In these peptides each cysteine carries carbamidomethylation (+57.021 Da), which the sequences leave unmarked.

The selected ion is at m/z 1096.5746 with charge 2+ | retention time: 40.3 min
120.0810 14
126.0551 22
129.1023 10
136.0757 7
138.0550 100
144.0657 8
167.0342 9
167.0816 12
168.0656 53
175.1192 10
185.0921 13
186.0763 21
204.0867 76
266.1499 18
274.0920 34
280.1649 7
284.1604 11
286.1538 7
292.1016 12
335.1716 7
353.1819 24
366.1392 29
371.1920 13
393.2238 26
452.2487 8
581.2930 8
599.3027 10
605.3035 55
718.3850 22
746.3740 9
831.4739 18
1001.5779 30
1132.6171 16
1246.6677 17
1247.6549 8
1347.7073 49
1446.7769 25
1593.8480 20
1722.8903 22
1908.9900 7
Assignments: 175.1192 [y1 +R]; 393.2238 [y3 +FA]; 605.3035 [y5 +PD]; 718.3850 [y6 +I]; 831.4739 [y7 +I]; 1001.5779 [y9 +GI]; 1132.6171 [y10 +M]; 1246.6677 [y11 +N]; 1347.7073 [y12 +T]; 1446.7769 [y13 +V]; 1593.8480 [y14 +F]; 1722.8903 [y15 +E]; 1908.9900 [y17 +SV]; 185.0921 [b2 +PS]; 284.1604 [b3 +V]; 371.1920 [b4 +S]; 599.3027 [b6 +VE]; 746.3740 [b7 +F]; 167.0816 [b2-18]; 266.1499 [b3-18]; 353.1819 [b4-18]; 452.2487 [b5-18]; 581.2930 [b6-18]; 120.0810 [imm(F)]
Best match: PSVSVEFVTNMGIIIPDFAR (confident)
Modifications: none | Explained intensity: 53% | Bond coverage: 15 of 19 | Protein match: Apolipoprotein B-100 (APOB, P04114) | Residues: 877-896 | Protein's organism: Homo sapiens | Neutral mass: 2191.135 Da

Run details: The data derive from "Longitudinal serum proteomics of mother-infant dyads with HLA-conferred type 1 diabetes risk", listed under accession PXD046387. Species of origin: Homo sapiens. Serum proteomes were profiled longitudinally in mother-infant dyads with HLA-conferred type 1 diabetes susceptibility, where infants were weaned to extensively hydrolyzed or regular infant formula. Maternal samples were taken in pregnancy, at delivery and postpartum, and infant samples from cord blood onward, to study feeding effects, dyad correlations and perinatal and age-related changes. Recorded for this sample: material: serum; clinical group: HLA-conferred type 1 diabetes risk; time: time of delivery. The proteins underwent trypsin digestion. Spectra were acquired by HCD fragmentation; the instrument was Q Exactive HF.